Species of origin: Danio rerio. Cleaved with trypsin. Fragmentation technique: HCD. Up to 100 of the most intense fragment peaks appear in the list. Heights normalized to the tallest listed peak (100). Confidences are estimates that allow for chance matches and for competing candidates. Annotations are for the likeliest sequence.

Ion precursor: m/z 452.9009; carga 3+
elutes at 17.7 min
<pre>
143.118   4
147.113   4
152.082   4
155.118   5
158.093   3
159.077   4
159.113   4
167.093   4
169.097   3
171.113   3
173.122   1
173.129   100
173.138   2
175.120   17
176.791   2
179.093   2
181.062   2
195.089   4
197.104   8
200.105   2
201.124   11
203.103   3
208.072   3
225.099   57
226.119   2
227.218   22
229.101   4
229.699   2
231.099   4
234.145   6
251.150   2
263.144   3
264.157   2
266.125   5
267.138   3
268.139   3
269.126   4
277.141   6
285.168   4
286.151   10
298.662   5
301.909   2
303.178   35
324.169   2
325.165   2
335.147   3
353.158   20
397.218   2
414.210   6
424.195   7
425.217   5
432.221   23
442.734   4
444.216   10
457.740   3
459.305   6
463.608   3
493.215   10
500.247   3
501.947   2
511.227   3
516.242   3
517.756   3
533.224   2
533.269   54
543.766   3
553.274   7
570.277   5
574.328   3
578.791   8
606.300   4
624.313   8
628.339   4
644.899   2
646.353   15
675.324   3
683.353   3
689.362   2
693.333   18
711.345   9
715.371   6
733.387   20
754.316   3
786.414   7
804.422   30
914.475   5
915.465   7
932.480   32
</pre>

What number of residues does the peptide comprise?
A total of 12 residues.

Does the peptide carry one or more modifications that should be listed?
No, none to report.

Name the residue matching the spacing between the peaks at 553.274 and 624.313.
The spacing comes out at 71.039. That corresponds to alanine (A), residue mass 71.037.

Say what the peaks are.
175.120 = y1 +R, 303.178 = y2 +Q, 432.221 = y3 +E, 533.269 = y4 +T, 267.138 = y4++, 646.353 = y5 +L, 733.387 = y6 +S, 804.422 = y7 +A, 932.480 = y8 +Q, 578.791 = y10++ +SH, 201.124 = b2 +TV, 425.217 = b4 +SH, 553.274 = b5 +Q, 277.141 = b5++, 624.313 = b6 +A, 711.345 = b7 +S, 158.093 = y1-NH3, 285.168 = y2-H2O, 286.151 = y2-NH3, 414.210 = y3-H2O, 516.242 = y4-NH3, 628.339 = y5-H2O, 715.371 = y6-H2O, 786.414 = y7-H2O, 914.475 = y8-H2O, 457.740 = y8-H2O++, 570.277 = y10-NH3++, 606.300 = b6-H2O, 693.333 = b7-H2O, 173.129 = a2, 397.218 = a4, 683.353 = a7, 159.077 = internal AS, 197.104 = internal SH-CO, 200.105 = internal QA, 203.103 = internal TE-CO, 225.099 = internal SH, 231.099 = internal TE, 266.125 = internal HQ, 324.169 = internal VSH, 335.147 = internal SHQ-H2O, 353.158 = internal SHQ, 424.195 = internal SHQA

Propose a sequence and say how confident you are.
- TVSHQASLTEQR | firm, 99%

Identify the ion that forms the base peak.
m/z 173.129 is labelled a2, which refers to the first 2 residues (TV), charge 1+, minus CO.

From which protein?
Rap1 GTPase-GDP dissociation stimulator 1 isoform X1 (rap1gds1, A0AC58G1P4), residues 591 to 602.

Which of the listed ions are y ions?
y1, y2, y3, y4, y5, y6, y7, y8 and y10.